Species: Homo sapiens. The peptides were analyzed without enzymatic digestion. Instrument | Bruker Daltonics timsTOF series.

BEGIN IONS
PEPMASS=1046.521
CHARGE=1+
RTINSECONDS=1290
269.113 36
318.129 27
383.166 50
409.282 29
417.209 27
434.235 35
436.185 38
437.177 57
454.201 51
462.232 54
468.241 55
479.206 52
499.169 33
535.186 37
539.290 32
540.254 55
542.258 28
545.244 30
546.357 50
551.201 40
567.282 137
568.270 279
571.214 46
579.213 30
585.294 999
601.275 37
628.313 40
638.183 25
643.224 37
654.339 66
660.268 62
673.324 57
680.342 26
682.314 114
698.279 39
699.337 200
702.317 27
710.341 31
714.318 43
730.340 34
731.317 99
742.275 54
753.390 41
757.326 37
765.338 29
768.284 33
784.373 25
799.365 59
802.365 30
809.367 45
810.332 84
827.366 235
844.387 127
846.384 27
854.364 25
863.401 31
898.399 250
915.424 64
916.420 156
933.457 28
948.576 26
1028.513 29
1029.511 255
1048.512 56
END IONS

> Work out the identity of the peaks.
585.294 [y6] | 699.337 [y7] | 462.232 [b4] | 673.324 [b6] | 730.340 [b7] | 844.387 [b8] | 915.424 [b9] | 568.270 [y6-NH3] | 682.314 [y7-NH3] | 542.258 [b5-NH3] | 827.366 [b8-NH3] | 898.399 [b9-NH3] | 434.235 [a4] | 1028.513 [precursor-H2O] | 383.166 [int. NPNG] | 454.201 [int. PNGNA]

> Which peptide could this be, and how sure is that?
IAYNPNGNAL
How sure: high

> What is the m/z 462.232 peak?
Assignment for m/z 462.232: b4, i.e. the first 4 residues (IAYN), charge 1+.

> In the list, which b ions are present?
b4, b6, b7, b8 and b9.

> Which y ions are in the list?
y6 and y7.